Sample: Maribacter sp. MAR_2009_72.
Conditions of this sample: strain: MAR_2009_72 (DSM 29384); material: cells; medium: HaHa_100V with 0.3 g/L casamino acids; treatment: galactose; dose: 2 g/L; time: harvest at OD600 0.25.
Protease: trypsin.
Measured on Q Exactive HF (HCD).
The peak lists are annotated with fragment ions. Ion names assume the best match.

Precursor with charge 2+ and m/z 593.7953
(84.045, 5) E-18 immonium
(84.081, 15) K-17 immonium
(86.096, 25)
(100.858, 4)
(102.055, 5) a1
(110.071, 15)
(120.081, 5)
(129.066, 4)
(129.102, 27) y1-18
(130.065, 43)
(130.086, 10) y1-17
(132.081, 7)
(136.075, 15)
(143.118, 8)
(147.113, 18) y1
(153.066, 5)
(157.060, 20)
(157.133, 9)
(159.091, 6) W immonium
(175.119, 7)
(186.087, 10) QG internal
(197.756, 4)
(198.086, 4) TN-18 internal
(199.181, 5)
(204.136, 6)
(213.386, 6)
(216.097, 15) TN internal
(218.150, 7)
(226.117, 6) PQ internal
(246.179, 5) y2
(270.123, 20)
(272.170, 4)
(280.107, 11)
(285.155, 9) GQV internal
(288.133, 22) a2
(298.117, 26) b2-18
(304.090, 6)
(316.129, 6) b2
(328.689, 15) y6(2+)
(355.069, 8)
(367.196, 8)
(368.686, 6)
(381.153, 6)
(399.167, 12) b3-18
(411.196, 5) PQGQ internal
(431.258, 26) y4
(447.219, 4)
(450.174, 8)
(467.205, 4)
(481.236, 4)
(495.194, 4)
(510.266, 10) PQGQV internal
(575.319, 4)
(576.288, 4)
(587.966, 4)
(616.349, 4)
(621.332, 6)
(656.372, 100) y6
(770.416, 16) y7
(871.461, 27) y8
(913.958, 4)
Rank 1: EWTNPQGQVK
Assignment confidence: high
Could also be: none in contention
Calculated mass: 1185.5778 Da | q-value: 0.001 | Residues whose order the peaks leave open: E1-W2, P5-Q6, G7-Q8